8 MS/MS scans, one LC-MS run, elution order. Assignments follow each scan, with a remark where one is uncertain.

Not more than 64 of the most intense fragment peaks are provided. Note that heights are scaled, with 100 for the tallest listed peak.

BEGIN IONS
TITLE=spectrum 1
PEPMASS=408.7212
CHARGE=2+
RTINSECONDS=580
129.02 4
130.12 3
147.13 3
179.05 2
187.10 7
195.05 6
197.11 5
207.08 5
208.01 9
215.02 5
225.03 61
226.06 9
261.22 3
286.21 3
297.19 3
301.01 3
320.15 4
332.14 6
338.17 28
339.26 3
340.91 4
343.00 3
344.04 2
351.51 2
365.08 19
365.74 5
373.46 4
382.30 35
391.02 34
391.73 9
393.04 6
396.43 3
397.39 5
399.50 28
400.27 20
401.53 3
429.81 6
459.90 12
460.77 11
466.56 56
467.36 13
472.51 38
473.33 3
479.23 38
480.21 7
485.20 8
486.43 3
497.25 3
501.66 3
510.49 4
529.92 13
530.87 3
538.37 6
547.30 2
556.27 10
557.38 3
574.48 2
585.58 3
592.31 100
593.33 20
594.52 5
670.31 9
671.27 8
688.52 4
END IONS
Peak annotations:
147.13,y1
261.22,y2
332.14,y3
479.23,y4
592.31,y5
225.03,b2
338.17,b3
485.20,b4
556.27,b5
670.31,b6
207.08,b2-H2O
208.01,b2-NH3
320.15,b3-H2O
197.11,a2
399.50,precursor-H2O 2+
480.21,y4 isotope
557.38,b5 isotope
593.33,y5 isotope
Sequences that fit:
1. SHLFANK: very high
Modified residues: none
Molecular formula: C37H57N11O10
Explained intensity: 46%
Backbone bonds with an ion: 5 of 6
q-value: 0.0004

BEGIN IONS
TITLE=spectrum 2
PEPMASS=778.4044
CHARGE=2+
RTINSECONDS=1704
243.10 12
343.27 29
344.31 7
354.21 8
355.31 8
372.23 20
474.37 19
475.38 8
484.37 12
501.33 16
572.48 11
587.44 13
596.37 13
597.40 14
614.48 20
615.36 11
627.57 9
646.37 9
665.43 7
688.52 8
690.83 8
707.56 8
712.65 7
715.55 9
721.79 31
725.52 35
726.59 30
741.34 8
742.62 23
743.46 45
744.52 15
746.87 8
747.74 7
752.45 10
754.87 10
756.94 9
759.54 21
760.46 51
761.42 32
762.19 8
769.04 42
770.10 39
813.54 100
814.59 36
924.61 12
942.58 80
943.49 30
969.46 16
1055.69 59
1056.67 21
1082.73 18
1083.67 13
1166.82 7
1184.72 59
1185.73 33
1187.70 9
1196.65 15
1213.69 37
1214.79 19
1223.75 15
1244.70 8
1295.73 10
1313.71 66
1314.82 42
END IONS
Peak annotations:
343.27,y3
474.37,y4
587.44,y5
813.54,y7
942.58,y8
1055.69,y9
1184.72,y10
1313.71,y11
721.79,y12 2+
243.10,b2
372.23,b3
501.33,b4
614.48,b5
743.46,b6
969.46,b8
1082.73,b9
1213.69,b10
924.61,y8-H2O
1166.82,y10-H2O
1295.73,y11-H2O
712.65,y12-H2O 2+
354.21,b3-H2O
484.37,b4-NH3
596.37,b5-H2O
597.40,b5-NH3
725.52,b6-H2O
1196.65,b10-NH3
475.38,y4 isotope
744.52,b6 isotope
814.59,y7 isotope
943.49,y8 isotope
1056.67,y9 isotope
1083.67,b9 isotope
1185.73,y10 isotope
1214.79,b10 isotope
1314.82,y11 isotope
Sequences that fit:
1. NKEEIEPEIMPVK: very high
Modified residues: none
Molecular formula: C68H114N16O23S
Explained intensity: 70%
Backbone bonds with an ion: 9 of 12
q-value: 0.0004

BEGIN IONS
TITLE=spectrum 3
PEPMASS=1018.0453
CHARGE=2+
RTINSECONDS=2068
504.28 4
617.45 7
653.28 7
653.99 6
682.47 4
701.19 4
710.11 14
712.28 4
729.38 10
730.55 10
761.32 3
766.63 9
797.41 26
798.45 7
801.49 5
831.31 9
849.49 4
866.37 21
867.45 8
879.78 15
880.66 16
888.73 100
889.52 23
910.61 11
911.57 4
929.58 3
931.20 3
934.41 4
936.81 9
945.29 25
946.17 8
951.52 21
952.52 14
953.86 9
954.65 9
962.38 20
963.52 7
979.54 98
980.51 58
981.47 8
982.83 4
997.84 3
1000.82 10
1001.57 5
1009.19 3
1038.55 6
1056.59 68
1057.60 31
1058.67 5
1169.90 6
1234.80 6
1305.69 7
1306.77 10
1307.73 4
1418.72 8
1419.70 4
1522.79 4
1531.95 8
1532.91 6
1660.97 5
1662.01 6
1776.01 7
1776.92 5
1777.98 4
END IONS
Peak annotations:
504.28,y4
617.45,y5
730.55,y6
801.49,y7
1056.59,y10
1306.77,y12
653.99,y12 2+
1522.79,y14
729.38,b6
866.37,b7
979.54,b8
1305.69,b12
1418.72,b13
1531.95,b14
766.63,b14 2+
1660.97,b15
1776.01,b16
888.73,b16 2+
945.29,b17 2+
1038.55,y10-H2O
712.28,b6-NH3
849.49,b7-NH3
962.38,b8-NH3
951.52,a8
1009.19,precursor-H2O 2+
867.45,b7 isotope
963.52,b8-NH3 isotope
980.51,b8 isotope
1057.60,y10 isotope
1307.73,y12 isotope
1419.70,b13 isotope
1532.91,b14 isotope
1662.01,b15 isotope
1776.92,b16 isotope
Sequences that fit:
1. NREISEHIPSAALIEDIK: very high
Modified residues: none
Molecular formula: C88H147N25O30
Explained intensity: 70%
Backbone bonds with an ion: 11 of 17
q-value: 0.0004

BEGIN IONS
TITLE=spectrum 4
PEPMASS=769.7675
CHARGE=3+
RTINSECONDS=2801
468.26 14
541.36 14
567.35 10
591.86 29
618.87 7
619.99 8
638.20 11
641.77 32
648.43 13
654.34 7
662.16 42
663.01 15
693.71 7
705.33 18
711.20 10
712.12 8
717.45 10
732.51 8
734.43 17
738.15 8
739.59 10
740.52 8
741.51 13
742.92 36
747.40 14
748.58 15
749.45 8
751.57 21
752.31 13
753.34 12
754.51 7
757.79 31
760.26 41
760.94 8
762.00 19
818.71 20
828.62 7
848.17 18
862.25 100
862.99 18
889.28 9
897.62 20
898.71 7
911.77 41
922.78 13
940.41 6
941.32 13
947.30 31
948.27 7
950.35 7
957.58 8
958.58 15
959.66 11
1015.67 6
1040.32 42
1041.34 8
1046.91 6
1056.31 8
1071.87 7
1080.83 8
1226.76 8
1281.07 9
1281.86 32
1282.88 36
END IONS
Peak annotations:
828.62,y8
541.36,y10 2+
591.86,y11 2+
648.43,y12 2+
705.33,y13 2+
762.00,y14 2+
818.71,y15 2+
862.25,y16 2+
911.77,y17 2+
947.30,y18 2+
1040.32,y20 2+
1226.76,b12
662.16,b13 2+
468.26,b5-H2O
567.35,b6-H2O
654.34,b7-H2O
Sequences that fit:
1. Q(deam)VGEAVSILNLTPRAASPIIEK: moderate
2. QVGEAVSILNLTPRAASPIIEK with an M+1 precursor: very low

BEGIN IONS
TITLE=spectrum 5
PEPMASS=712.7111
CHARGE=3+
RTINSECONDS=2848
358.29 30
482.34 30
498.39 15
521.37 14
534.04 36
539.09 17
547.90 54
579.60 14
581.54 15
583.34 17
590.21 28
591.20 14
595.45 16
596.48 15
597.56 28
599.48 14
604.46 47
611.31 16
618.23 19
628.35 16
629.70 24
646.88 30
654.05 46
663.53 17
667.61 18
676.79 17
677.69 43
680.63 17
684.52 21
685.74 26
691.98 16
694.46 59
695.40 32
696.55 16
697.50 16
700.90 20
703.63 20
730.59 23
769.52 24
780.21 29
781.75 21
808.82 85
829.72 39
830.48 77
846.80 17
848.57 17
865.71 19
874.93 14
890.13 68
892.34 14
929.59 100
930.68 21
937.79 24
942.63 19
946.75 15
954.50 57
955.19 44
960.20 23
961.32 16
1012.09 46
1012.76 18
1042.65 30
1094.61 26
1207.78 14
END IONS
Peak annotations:
830.48,y7
929.59,y8
1042.65,y9
780.21,y13 2+
808.82,y14 2+
890.13,y15 2+
954.50,y16 2+
1012.09,y17 2+
521.37,b4
498.39,b8 2+
1094.61,b9
547.90,b9 2+
1207.78,b10
604.46,b10 2+
654.05,b11 2+
960.20,b16 2+
595.45,b10-H2O 2+
358.29,b3 or y6 2+
930.68,y8 isotope
Sequences that fit:
1. IDEYGFNRVIVDPVM(cam)IAK: low
2. IDEYGFNRVIVD(cam)PVMIAK: very low

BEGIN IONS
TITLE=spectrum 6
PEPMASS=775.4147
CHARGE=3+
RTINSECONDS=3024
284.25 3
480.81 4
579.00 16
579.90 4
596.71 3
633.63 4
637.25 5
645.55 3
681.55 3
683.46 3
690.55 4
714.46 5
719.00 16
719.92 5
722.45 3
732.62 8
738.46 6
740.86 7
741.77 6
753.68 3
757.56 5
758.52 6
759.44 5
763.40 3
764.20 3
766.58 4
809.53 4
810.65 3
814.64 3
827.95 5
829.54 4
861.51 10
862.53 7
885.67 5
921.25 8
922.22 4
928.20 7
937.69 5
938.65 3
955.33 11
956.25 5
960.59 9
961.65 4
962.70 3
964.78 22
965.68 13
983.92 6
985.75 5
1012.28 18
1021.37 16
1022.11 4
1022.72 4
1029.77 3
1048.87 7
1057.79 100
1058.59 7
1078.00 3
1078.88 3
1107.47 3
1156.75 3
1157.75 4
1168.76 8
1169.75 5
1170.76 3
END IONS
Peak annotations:
714.46,y5
861.51,y6
960.59,y7
1156.75,y9
579.00,y9 2+
885.67,y14 2+
921.25,y15 2+
964.78,y16 2+
1021.37,y17 2+
719.00,y18 3+
284.25,b3
1168.76,b11
633.63,b12 2+
732.62,b14 2+
1012.28,y17-H2O 2+
955.33,b17 2+ or y16-H2O 2+
961.65,y7 isotope
1169.75,b11 isotope
Sequences that fit:
1. GLLISAIRDNDPVVFLE(cam)HMK: very low
2. GLLISAIRDNDPVVFLEHM(cam)K: very low
3. GLLISAIRDNDPVVFLEH(cam)MK: very low

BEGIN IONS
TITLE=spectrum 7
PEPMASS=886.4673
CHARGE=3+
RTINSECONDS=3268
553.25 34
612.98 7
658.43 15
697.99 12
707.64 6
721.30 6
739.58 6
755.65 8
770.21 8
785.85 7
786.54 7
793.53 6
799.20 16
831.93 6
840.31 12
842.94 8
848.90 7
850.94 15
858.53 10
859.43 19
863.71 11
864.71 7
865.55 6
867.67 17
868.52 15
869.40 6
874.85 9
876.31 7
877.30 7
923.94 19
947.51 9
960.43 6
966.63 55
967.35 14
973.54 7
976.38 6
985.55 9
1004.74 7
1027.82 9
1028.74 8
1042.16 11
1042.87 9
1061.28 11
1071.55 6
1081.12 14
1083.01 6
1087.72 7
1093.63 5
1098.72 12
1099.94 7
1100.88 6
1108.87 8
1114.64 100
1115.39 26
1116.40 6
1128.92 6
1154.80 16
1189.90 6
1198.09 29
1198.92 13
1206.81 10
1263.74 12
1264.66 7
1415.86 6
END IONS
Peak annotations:
973.54,y9
1087.72,y10
697.99,y13 2+
755.65,y14 2+
947.51,y17 2+
1154.80,y21 2+
1263.74,b11
785.85,b14 2+
842.94,b15 2+
985.55,b18 2+
1042.16,b19 2+
1098.72,b20 2+
1206.81,b22 2+
Sequences that fit:
1. YVSPFLGRLDDIGHNGLDLISEVK: very high
Modified residues: none
Molecular formula: C120H189N31O37
Explained intensity: 16%
Backbone bonds with an ion: 10 of 23
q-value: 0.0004

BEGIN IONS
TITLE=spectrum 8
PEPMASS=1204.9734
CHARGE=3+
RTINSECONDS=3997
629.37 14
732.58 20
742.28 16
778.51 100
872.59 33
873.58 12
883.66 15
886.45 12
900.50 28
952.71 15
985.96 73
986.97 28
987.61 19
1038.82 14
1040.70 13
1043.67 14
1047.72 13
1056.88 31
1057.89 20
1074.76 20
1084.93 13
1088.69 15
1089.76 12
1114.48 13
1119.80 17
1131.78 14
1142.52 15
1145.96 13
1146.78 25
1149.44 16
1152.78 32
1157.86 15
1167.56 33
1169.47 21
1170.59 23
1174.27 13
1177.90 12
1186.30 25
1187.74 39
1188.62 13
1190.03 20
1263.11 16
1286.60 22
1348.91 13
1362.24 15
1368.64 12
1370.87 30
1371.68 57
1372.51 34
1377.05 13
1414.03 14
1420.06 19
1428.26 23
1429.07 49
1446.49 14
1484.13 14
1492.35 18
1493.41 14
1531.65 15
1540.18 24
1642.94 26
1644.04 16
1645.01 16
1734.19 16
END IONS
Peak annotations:
1088.69,y10
1414.03,y13
985.96,y18 2+
1142.52,y21 2+
1370.87,y26 2+
1492.35,y28 2+
629.37,b6
872.59,b8
1642.94,b16
1056.88,b20 2+
1263.11,b24 2+
1377.05,b26 2+
1047.72,b20-H2O 2+
1531.65,b29-H2O 2+
873.58,b8 isotope
1089.76,y10 isotope
1644.04,b16 isotope
Sequences that fit:
1. AADELEKDGISAEVVDLRTVSPLDIDTIIASVEK with an M+1 precursor: high
Modified residues: none
Molecular formula: C156H263N39O58
Explained intensity: 26%
Backbone bonds with an ion: 8 of 33
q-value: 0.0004

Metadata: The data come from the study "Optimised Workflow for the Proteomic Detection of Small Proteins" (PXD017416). The sample comes from Bacillus subtilis subsp. subtilis str. 168. Sample details: strain: 168 trp+; material: cells (intracellular proteins); extract: Lys-C digest; method: LTQ Orbitrap Elite, CID. Precursors were fragmented using CID. Expect fragment mass errors of up to 0.5 m/z.